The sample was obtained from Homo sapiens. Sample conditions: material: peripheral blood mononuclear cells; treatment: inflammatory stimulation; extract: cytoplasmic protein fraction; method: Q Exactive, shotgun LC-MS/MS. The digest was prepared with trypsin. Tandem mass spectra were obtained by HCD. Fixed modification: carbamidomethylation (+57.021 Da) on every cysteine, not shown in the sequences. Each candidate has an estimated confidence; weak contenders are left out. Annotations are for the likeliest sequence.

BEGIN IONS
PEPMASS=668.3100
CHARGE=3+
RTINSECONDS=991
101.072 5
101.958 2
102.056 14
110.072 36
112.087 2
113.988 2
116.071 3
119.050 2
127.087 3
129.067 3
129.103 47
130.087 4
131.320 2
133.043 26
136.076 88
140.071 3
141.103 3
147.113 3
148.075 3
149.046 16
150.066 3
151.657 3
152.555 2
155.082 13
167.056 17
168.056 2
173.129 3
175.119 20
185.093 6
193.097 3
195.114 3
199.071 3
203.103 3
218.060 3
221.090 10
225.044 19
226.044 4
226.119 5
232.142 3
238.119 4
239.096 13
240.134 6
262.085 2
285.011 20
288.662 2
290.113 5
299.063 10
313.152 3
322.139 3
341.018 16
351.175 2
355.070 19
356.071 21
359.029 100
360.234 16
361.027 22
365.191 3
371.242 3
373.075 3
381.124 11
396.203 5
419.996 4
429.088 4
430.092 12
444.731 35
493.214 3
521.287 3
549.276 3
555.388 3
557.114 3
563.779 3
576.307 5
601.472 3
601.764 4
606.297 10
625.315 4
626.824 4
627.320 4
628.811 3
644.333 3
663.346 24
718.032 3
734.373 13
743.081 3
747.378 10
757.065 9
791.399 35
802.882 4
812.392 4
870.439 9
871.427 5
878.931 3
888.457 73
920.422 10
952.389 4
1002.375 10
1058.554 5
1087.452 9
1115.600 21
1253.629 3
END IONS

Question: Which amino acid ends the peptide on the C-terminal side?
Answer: Arginine, R.

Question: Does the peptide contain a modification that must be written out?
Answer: Modifications to report: none.

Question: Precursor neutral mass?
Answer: It comes to 2001.908 Da, via (m/z − 1.00728) × 3.

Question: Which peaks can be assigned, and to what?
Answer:
m/z 175.119: y(1)
m/z 232.142: y(2)
m/z 360.234: y(3)
m/z 576.307: y(5)
m/z 288.662: y(5)^2+
m/z 663.346: y(6)
m/z 734.373: y(7)
m/z 791.399: y(8)
m/z 396.203: y(8)^2+
m/z 888.457: y(9)
m/z 444.731: y(9)^2+
m/z 1058.554: y(11)
m/z 1115.600: y(12)
m/z 626.824: y(13)^2+
m/z 747.378: y(16)^2+
m/z 920.422: y(19)^2+
m/z 221.090: b(2)
m/z 381.124: b(3)
m/z 1002.375: b(10)
m/z 870.439: y(9)-H2O
m/z 871.427: y(9)-NH3
m/z 802.882: y(17)-H2O^2+
m/z 193.097: a(2)
m/z 101.072: int. GA-CO
m/z 127.087: int. GP-CO
m/z 129.067: int. GA
m/z 155.082: int. GP
m/z 185.093: int. PS
m/z 218.060: int. GC
m/z 226.119: int. PGA
m/z 313.152: int. PGAS
m/z 365.191: int. HGGL
m/z 549.276: int. PSHGGL
m/z 102.056: E immonium
m/z 110.072: H immonium
m/z 112.087: R-NH3 immonium
m/z 133.043: C(cam) immonium
m/z 136.076: Y immonium
m/z 627.320: y(13)^2+ isotope

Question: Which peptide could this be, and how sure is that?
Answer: YGCEGPSHGGLPGASSEKGR (0.90)

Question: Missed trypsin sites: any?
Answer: Yes; the enzyme missed 1, after K18.

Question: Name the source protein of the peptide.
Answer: Nuclear factor NF-kappa-B p100 subunit (NFKB2, Q00653), residues 55 to 74.

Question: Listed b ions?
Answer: b2, b3 and b10.